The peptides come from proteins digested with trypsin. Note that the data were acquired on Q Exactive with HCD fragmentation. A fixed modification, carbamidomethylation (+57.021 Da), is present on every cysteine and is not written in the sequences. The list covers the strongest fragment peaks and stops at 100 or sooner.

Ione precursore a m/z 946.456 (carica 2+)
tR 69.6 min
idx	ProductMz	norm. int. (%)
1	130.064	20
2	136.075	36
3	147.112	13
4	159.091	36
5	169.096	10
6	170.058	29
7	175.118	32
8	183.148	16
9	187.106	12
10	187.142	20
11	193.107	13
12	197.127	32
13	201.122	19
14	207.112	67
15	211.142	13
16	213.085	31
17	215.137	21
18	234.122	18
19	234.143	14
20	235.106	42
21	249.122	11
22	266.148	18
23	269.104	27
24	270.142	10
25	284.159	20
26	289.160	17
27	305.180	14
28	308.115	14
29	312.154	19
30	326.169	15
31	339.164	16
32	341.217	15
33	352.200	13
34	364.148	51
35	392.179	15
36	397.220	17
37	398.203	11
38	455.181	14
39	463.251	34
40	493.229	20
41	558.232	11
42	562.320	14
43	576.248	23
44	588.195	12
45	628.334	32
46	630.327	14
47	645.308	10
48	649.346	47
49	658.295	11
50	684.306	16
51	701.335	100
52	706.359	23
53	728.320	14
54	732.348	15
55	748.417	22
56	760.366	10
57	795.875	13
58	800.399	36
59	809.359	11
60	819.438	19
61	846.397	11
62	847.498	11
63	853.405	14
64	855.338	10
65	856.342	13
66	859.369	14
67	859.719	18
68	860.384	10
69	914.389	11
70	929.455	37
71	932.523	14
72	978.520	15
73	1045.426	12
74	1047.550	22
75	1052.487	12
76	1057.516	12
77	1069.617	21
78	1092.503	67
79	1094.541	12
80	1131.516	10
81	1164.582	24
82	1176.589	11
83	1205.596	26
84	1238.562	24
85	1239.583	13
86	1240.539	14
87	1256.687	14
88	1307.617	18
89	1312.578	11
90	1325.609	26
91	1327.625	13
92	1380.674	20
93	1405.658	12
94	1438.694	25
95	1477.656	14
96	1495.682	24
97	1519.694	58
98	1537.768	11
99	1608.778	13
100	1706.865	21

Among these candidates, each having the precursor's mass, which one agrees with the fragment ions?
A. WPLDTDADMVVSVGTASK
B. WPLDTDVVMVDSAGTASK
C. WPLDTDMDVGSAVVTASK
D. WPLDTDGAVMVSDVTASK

WPLDTDADMVVSVGTASK (A).

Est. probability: 0.99
Peak annotations: 147.112 (y1), 159.091 (W immonium), 234.143 (y2), 305.180 (y3), 397.220 (b3), 463.251 (y5), 562.320 (y6), 649.346 (y7), 728.320 (b6), 748.417 (y8), 795.875 (y16-H2O(2+)), 853.405 (y17(2+)), 914.389 (b8), 978.520 (y10), 1045.426 (b9), 1164.582 (y12), 1312.578 (b12-H2O), 1380.674 (y14), 1477.656 (y15-H2O), 1495.682 (y15), 1608.778 (y16)